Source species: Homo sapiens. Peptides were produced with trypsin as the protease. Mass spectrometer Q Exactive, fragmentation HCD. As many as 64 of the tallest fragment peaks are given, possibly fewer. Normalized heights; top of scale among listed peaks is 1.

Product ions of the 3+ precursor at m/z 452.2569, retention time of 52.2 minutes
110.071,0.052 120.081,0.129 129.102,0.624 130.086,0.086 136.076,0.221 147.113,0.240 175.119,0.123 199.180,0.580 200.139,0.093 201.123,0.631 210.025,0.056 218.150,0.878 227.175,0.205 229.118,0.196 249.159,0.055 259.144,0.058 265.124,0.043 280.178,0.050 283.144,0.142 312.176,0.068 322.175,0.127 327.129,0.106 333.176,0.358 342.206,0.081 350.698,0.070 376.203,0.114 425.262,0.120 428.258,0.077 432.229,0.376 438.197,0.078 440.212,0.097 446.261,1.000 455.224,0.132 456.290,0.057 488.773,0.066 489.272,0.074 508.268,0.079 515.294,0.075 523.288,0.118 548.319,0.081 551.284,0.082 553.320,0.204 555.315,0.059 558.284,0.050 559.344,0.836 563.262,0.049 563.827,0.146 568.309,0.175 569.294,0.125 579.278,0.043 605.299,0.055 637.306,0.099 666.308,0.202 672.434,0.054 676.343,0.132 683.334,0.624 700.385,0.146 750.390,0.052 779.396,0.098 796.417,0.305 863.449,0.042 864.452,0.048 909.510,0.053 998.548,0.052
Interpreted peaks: y1 = 147.113; y2 = 218.150; y3 = 333.176; y4 = 446.261; y5 = 559.344; y5++ = 280.178; y6 = 672.434; y9 = 998.548; y10++ = 563.827; b2 = 229.118; b5 = 569.294; b6 = 683.334; b7 = 796.417; b8 = 909.510; y1-H2O = 129.102; y1-NH3 = 130.086; y2-H2O = 200.139; y10-NH3++ = 555.315; b5-H2O = 551.284; b6-NH3 = 666.308; b7-NH3 = 779.396; a2 = 201.123; internal LL-CO = 199.180; internal LL = 227.175; internal PDN = 327.129; internal PDNL = 440.212; internal KPDN = 455.224
Call: DIKPDNLLLDAK (99%)
Chemical formula: C60H103N15O20
Calculated monoisotopic mass: 1353.7504 Da
Precursor error: -1.1 ppm
Bond coverage: 9 of 11
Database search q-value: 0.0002
Species: Homo sapiens